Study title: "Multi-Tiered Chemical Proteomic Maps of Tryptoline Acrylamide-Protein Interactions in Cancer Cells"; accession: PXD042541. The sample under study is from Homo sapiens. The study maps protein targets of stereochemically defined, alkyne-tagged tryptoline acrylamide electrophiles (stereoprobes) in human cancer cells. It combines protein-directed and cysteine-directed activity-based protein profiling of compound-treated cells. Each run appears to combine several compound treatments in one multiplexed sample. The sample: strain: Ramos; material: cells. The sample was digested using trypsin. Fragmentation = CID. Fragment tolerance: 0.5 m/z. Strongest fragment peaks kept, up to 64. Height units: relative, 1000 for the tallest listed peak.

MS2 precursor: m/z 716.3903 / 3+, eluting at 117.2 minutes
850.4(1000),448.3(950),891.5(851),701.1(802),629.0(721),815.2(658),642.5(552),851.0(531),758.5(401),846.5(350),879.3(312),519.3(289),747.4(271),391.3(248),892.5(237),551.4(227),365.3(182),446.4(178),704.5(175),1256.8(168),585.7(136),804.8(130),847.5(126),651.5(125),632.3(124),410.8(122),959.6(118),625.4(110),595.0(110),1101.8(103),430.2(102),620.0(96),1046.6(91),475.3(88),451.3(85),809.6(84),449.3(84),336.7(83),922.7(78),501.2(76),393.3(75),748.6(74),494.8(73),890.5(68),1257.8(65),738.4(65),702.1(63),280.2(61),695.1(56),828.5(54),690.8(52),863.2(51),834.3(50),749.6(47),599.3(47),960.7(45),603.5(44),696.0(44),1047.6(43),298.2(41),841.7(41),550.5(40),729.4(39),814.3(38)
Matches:
#1 [+304.2071]-GLQC[+57.0215]GAPLSLVDLAGSER: near certain
Modified residues: a TMTpro tag on the N-terminus and carbamidomethylation on C4
Molecular formula: C85[13C]7H156N24[15N]2O30S
Precursor error: +5.3 ppm
Matched intensity: 79%
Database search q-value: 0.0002
From protein: Kinesin-like protein KIFC1 (KIFC1, Q9BW19)
Position in protein: 554-571
Residues whose order the peaks leave open: G1-L2, C4-G5, P7-L8, E17-R18
Explained peaks:
850.4(1000) b14++,448.3(950) y4+,891.5(851) b6+,701.1(802) b11++,629.0(721) y12++,815.2(658) b13++,642.5(552) b10-H2O++,851.0(531) ?,758.5(401) b12++,846.5(350) y8+,879.3(312) b15++,519.3(289) y5+,747.4(271) y7+,391.3(248) y3+,892.5(237) b6+ iso1,551.4(227) b8++,365.3(182) ?,446.4(178) b6++,704.5(175) ?,1256.8(168) y12+,585.7(136) ?,804.8(130) ?,847.5(126) y8+ iso1,651.5(125) b10++,632.3(124) y6+,410.8(122) b5++,959.6(118) y9+,625.4(110) ?,595.0(110) b9++,1101.8(103) ?,430.2(102) y4-H2O+,620.0(96) y12-H2O++,1046.6(91) y10+,475.3(88) b2+,451.3(85) ?,809.6(84) ?,449.3(84) y4+ iso1,336.7(83) ?,922.7(78) b16++,501.2(76) y5-H2O+,393.3(75) ?,748.6(74) y7+ iso1,494.8(73) ?,890.5(68) ?,1257.8(65) y12+ iso1,738.4(65) ?,702.1(63) ?,280.2(61) ?,695.1(56) ?,828.5(54) ?,690.8(52) ?,863.2(51) ?,834.3(50) ?,749.6(47) ?,599.3(47) ?,960.7(45) y9+ iso1,603.5(44) b3+,696.0(44) ?,1047.6(43) y10+ iso1,298.2(41) ?,841.7(41) ?,550.5(40) ?,729.4(39) y7-H2O+,814.3(38) ?